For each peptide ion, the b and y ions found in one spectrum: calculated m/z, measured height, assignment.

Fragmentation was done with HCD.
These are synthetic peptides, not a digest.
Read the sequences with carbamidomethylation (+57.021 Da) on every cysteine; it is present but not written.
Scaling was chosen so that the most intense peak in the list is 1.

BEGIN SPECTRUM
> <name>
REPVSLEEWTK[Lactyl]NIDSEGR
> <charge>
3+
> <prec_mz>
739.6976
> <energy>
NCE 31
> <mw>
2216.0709
175.119=1.000 "y1"
232.140=0.136 "y2"
285.156=0.012 "b5 2+"
286.151=0.080 "b2"
338.667=0.013 "y6 2+"
341.698=0.006 "b6 2+"
361.183=0.038 "y3"
406.219=0.024 "b7 2+"
448.215=0.086 "y4"
470.740=0.014 "b8 2+"
482.272=0.095 "b4"
495.746=0.017 "y8 2+"
546.270=0.066 "y9 2+"
563.242=0.224 "y5"
563.780=0.009 "b9 2+"
569.304=0.083 "b5"
614.304=0.018 "b10 2+"
639.310=0.024 "y10 2+"
676.326=0.123 "y6"
682.388=0.104 "b6"
714.362=0.019 "b11 2+"
771.383=0.009 "b12 2+"
790.369=0.388 "y7"
811.431=0.175 "b7"
827.925=0.023 "b13 2+"
940.473=0.255 "b8"
990.485=0.204 "y8"
993.476=0.005 "b16 2+"
1021.987=0.003 "b17 2+"
1091.533=0.170 "y9"
1126.553=0.031 "b9"
1227.600=0.067 "b10"
1277.612=0.034 "y10"
1427.717=0.025 "b11"
1541.759=0.006 "b12"
END SPECTRUM

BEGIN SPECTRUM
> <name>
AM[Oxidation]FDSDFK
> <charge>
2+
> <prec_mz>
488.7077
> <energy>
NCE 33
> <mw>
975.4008
147.113=0.451 "y1"
219.080=0.215 "b2"
294.181=1.000 "y2"
366.148=0.023 "b3"
409.208=0.079 "y3"
453.189=0.026 "y7 2+"
496.240=0.340 "y4"
611.267=0.291 "y5"
758.336=0.809 "y6"
905.371=0.027 "y7"
END SPECTRUM

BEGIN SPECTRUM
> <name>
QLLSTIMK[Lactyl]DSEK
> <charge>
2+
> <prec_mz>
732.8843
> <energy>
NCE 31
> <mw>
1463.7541
147.113=0.545 "y1"
242.150=0.546 "b2"
276.155=0.432 "y2"
355.234=0.595 "b3"
363.187=0.023 "y3"
442.266=0.075 "b4"
461.731=0.047 "y7 2+"
478.214=0.190 "y4"
512.255=0.336 "y8 2+"
543.314=0.018 "b5"
659.832=0.021 "b11 2+"
678.330=0.249 "y5"
787.438=0.065 "b7"
809.371=0.653 "y6"
922.455=0.588 "y7"
987.554=0.024 "b8"
1023.503=0.155 "y8"
1110.535=1.000 "y9"
1223.619=0.684 "y10"
1336.703=0.013 "y11"
END SPECTRUM

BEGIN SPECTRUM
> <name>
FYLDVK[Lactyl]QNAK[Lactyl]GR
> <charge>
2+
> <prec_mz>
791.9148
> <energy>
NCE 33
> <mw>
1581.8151
175.119=0.090 "y1"
232.140=0.222 "y2"
311.139=0.595 "b2"
424.223=0.060 "b3"
432.257=0.160 "y3"
473.259=0.071 "y7 2+"
503.294=0.144 "y4"
522.793=0.025 "y8 2+"
539.250=0.173 "b4"
617.337=0.345 "y5"
638.318=0.037 "b5"
745.395=0.612 "y6"
838.435=0.015 "b6"
945.511=1.000 "y7"
1044.580=0.469 "y8"
1159.607=0.853 "y9"
1272.691=0.528 "y10"
1435.754=0.034 "y11"
END SPECTRUM

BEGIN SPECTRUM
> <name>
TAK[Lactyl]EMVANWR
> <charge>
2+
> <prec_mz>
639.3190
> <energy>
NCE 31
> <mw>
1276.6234
173.092=0.253 "b2"
175.119=0.521 "y1"
317.149=0.075 "b5 2+"
323.177=0.056 "y5 2+"
361.198=0.078 "y2"
373.208=0.597 "b3"
475.241=0.118 "y3"
546.278=0.508 "y4"
552.263=0.099 "b9 2+"
553.277=0.449 "y8 2+"
633.291=0.095 "b5"
645.347=0.417 "y5"
732.360=0.016 "b6"
776.387=0.832 "y6"
905.430=1.000 "y7"
1103.519=0.134 "b9"
1105.546=0.254 "y8"
1176.583=0.010 "y9"
END SPECTRUM

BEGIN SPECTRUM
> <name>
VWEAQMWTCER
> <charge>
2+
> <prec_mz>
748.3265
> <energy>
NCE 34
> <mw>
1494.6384
175.119=0.447 "y1"
286.155=0.529 "b2"
304.162=0.087 "y2"
415.198=0.156 "b3"
464.192=0.151 "y3"
486.235=0.038 "b4"
565.240=0.365 "y4"
751.319=0.542 "y5"
882.360=0.619 "y6"
1010.418=0.434 "y7"
1081.455=0.793 "y8"
1192.491=0.067 "b9"
1210.498=1.000 "y9"
END SPECTRUM

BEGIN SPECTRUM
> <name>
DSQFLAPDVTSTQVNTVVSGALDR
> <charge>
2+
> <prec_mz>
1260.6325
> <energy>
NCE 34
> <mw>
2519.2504
175.119=0.607 "y1"
331.125=0.611 "b3"
478.193=0.651 "b4"
531.289=0.196 "y5"
591.277=0.133 "b5"
618.321=0.505 "y6"
717.389=0.347 "y7"
917.505=0.144 "y9"
965.497=0.240 "y19 2+"
1031.548=0.307 "y10"
1130.616=0.349 "y11"
1258.675=0.212 "y12"
1359.723=0.214 "y13"
1446.755=0.347 "y14"
1547.802=0.251 "y15"
1646.871=0.234 "y16"
1858.950=1.000 "y18"
END SPECTRUM